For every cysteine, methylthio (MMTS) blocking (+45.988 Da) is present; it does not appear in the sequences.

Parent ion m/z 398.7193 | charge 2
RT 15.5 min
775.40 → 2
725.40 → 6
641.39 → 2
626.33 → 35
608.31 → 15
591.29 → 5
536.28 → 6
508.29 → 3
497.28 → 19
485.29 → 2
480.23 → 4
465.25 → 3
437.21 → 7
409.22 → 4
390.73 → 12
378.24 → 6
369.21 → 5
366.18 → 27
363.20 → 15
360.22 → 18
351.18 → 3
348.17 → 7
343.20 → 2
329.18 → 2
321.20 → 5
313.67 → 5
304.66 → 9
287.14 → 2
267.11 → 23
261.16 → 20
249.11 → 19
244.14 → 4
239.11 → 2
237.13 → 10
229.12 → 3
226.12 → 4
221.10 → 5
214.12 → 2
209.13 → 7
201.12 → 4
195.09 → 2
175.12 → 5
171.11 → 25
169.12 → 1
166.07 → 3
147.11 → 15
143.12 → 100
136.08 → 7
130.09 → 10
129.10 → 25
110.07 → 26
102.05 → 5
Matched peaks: 147.11 y1 +K, 261.16 y2 +N, 360.22 y3 +V, 497.28 y4 +H, 626.33 y5 +E, 313.67 y5++, 725.40 y6 +V, 363.20 y6++, 171.11 b2 +AV, 437.21 b4 +EH, 536.28 b5 +V, 130.09 y1-NH3, 608.31 y5-H2O, 304.66 y5-H2O++, 143.12 a2, 409.22 a4, 201.12 int VE-CO, 214.12 int VN, 229.12 int VE, 237.13 int HV, 239.11 int EH-CO, 267.11 int EH, 348.17 int VEH-H2O, 351.18 int HVN, 366.18 int VEH, 465.25 int VEHV, 102.05 imm. E, 110.07 imm. H
Plausible peptides:
1. AVEHVNK | 99%
PTMs: none; Chemical formula: C34H57N11O11; Monoisotopic mass: 795.4239 Da; Precursor error: +0.2 ppm; Cleavages seen: 6 of 6; Precursor neutral mass: 795.424 Da; Stretches of unproven order: none

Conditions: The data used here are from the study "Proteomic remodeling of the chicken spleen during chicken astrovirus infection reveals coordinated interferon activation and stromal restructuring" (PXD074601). The sample derives from Gallus gallus. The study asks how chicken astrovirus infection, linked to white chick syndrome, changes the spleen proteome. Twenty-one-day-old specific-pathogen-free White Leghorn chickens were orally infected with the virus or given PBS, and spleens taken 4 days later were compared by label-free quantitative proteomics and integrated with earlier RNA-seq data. The sample: strain: specific-pathogen-free White Leghorn; material: spleen; time: 4 days post-infection. Enzyme used for proteolysis: trypsin. These spectra were measured on Q Exactive.